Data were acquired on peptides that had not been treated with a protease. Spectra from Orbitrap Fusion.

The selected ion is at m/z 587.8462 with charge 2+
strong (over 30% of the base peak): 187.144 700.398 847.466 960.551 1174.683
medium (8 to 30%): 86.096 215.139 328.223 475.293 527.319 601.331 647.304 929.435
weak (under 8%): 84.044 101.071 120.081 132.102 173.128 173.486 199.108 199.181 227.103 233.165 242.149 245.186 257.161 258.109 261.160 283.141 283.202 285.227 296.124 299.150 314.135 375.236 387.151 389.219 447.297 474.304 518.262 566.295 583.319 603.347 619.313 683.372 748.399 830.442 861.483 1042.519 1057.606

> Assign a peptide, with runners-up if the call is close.
1) TLLFPESIRV, 99%

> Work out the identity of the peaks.
- prec, 1174.683
- y6, 700.398
- y8, 960.551
- y7, 847.466
- a2, 187.144
- b2, 215.139
- b3, 328.223
- b4, 475.293
- immonium L/I, 86.096
- immonium F, 120.081
- y4, 474.304
- y5, 603.347
- internal PES, 314.135
- a4, 447.297
- b6-H2O, 683.372
- internal PE, 227.103
- y2-NH3, 257.161
- b9, 1057.606
- internal PES-H2O, 296.124
- internal PE-CO, 199.108
- immonium E-H2O, 84.044
- y7-NH3, 830.442
- internal PESIR, 583.319
Probably mixed in: FLQEEPGQLL, 2+, precursor 587.31. Ions: y1 132.102, y2 245.186, b2 261.160, b3 389.219, b4 518.262, y5 527.319, b5 647.304, b8 929.435, b9 1042.519